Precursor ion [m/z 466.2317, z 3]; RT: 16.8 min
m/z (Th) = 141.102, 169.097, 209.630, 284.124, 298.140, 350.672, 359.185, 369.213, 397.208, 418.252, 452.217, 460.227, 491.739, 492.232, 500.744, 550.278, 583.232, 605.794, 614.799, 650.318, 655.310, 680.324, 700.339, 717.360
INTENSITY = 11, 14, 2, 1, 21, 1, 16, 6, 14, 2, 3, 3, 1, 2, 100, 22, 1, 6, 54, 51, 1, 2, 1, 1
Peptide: PAEVPGEPSDRSR, 99%
Elemental formula: C57H93N19O22; Intensity explained: 100%; Bond coverage: 7 of 12; Measured neutral mass: 1395.673 Da; Residues whose order the peaks leave open: G6-E7, P8-D10, R11-R13
Labelled peaks:
mz,ion
141.102,a2+
169.097,b2+
209.630,y3++
284.124,internal-PGE
298.140,b3+
350.672,y6-NH3++
359.185,y6++
369.213,a4+
397.208,b4+
418.252,y3+
452.217,y8++
460.227,p-H2O+++
491.739,y9-H2O++
492.232,y9-NH3++
500.744,y9++
550.278,y10++
583.232,internal-PGEPSD
605.794,y11-H2O++
614.799,y11++
650.318,y12++
680.324,b7+
700.339,y6-NH3+
717.360,y6+

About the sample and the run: Experimental condition: run type: standard. Peptide fragmentation: HCD. Sample: chemically synthesised peptides.